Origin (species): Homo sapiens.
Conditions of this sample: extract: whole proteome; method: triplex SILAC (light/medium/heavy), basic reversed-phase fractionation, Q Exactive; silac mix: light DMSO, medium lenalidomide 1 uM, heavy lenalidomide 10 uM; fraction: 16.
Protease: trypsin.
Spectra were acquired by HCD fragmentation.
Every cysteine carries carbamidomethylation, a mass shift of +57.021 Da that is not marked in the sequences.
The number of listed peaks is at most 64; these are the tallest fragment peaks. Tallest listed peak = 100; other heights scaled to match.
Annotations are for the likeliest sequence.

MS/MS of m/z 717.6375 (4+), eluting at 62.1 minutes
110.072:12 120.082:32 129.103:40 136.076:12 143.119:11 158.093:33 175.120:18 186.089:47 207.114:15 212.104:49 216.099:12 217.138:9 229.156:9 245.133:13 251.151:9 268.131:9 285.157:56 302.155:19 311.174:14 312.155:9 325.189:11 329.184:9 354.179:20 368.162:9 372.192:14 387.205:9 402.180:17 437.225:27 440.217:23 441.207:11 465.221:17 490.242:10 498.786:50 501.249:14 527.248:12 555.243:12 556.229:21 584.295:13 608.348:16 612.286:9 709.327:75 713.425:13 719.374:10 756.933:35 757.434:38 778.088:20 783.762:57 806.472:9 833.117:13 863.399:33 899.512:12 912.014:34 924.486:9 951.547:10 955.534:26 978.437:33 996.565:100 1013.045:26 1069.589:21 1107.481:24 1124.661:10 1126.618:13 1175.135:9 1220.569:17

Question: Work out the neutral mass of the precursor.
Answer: 2866.521 Da, found by subtracting 1.00728 from the m/z and multiplying the difference by 4.

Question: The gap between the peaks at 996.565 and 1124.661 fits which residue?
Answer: gap=128.096; residue=lysine (K); residue mass=128.095

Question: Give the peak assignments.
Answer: 120.082: immonium F; 158.093: a2; 175.120: y1; 186.089: b2; 212.104: int PN; 268.131: b3-NH3; 285.157: b3; 311.174: int PNV; 325.189: int PNL; 354.179: b4-H2O; 372.192: b4; 440.217: int PNLD; 498.786: y9^2; 501.249: b5-H2O; 527.248: int PNLDS; 608.348: y17^3; 756.933: y14^2; 757.434: y14^2 M+1; 783.762: y22^3; 806.472: y15^2; 899.512: y8; 912.014: y17^2; 955.534: y18^2; 996.565: y9; 1013.045: y19^2; 1069.589: y20^2; 1124.661: y10; 1126.618: y21^2; 1175.135: y22^2

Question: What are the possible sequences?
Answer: NAVSFPNLDSPNVSSTLKPPSNNAIKR
Est. probability: 99%

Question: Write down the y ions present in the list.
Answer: y1, y8, y9, y10, y14, y15, y17, y18, y19, y20, y21 and y22.